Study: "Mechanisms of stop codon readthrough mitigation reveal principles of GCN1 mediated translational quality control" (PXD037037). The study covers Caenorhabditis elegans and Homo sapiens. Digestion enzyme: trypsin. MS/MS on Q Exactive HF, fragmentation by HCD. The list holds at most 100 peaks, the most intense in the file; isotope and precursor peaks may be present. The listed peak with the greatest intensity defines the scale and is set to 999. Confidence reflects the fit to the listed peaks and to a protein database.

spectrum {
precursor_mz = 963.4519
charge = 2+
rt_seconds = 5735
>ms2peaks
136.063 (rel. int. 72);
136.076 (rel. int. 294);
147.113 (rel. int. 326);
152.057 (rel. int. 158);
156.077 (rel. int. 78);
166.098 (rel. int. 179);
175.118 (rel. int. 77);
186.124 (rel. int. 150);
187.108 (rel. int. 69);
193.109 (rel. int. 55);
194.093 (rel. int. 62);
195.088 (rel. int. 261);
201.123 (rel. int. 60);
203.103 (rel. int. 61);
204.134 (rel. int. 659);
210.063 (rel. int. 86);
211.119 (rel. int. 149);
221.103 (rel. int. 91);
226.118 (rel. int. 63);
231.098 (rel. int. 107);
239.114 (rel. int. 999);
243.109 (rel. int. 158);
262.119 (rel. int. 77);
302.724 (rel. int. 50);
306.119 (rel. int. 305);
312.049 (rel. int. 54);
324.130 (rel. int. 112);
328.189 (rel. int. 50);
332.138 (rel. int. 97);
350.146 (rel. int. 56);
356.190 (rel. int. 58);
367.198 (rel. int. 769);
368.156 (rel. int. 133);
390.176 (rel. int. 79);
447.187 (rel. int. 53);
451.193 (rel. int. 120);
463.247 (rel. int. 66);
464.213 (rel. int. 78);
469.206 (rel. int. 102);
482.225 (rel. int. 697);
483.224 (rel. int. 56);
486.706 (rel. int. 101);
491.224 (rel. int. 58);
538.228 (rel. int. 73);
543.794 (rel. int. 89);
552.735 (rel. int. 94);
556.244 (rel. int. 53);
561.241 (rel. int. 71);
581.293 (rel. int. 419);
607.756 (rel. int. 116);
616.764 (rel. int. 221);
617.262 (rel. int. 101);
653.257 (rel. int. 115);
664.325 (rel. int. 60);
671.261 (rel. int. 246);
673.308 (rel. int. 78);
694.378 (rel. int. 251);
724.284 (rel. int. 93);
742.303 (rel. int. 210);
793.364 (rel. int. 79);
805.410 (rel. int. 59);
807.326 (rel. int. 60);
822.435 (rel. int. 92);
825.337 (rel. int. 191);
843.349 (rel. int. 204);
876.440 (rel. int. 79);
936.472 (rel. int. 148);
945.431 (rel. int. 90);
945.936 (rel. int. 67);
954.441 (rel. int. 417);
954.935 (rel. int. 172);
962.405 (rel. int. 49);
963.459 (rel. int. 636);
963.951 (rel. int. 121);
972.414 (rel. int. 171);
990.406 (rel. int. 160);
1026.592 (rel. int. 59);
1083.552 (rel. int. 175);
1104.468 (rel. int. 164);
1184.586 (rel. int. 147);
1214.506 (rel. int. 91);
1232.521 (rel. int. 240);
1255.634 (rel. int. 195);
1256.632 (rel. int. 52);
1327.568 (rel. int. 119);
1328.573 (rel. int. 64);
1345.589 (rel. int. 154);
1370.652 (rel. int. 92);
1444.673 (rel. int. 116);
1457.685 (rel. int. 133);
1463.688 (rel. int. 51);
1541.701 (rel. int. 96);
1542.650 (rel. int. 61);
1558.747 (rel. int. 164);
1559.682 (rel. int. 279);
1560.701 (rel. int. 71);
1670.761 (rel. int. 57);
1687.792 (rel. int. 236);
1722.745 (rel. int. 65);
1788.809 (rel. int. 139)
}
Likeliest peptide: HTETSDATFNQLVDYGK
Assignment confidence: confident
Mods: none
Precursor error: +4.7 ppm
Matched intensity: 77%
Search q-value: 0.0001
Taxon: Caenorhabditis elegans
Neutral mass: 1924.889 Da
Peak assignments: 147.11 = y1 | 204.13 = y2 | 367.20 = y3 | 482.23 = y4 | 581.29 = y5 | 694.38 = y6 | 822.44 = y7 | 936.47 = y8 | 1083.55 = y9 | 1184.59 = y10 | 1255.63 = y11 | 1370.65 = y12 | 1457.69 = y13 | 1558.75 = y14 | 1687.79 = y15 | 1788.81 = y16 | 239.11 = b2 | 368.16 = b3 | 469.21 = b4 | 556.24 = b5 | 671.26 = b6 | 742.30 = b7 | 843.35 = b8 | 990.41 = b9 | 1104.47 = b10 | 552.74 = b10^2 | 1232.52 = b11 | 616.76 = b11^2 | 1345.59 = b12 | 673.31 = b12^2 | 1444.67 = b13 | 1559.68 = b14 | 1722.75 = b15 | 186.12 = y2-H2O | 187.11 = y2-NH3 | 464.21 = y4-H2O | 805.41 = y7-NH3 | 1670.76 = y15-NH3 | 221.10 = b2-H2O | 350.15 = b3-H2O | 451.19 = b4-H2O | 538.23 = b5-H2O | 653.26 = b6-H2O | 724.28 = b7-H2O | 825.34 = b8-H2O | 972.41 = b9-H2O | 486.71 = b9-H2O^2 | 1214.51 = b11-H2O | 607.76 = b11-H2O^2 | 1327.57 = b12-H2O | 1541.70 = b14-H2O | 1542.65 = b14-NH3 | 211.12 = a2 | 954.44 = parent-H2O^2 | 203.10 = int. TE-CO | 231.10 = int. TE | 243.11 = int. NQ | 262.12 = int. FN | 328.19 = int. LVD | 390.18 = int. FNQ | 491.22 = int. TFNQ | 136.08 = imm Y | 483.22 = y4+i | 617.26 = b11^2+i | 954.94 = parent-H2O^2+i | 1256.63 = y11+i | 1328.57 = b12-H2O+i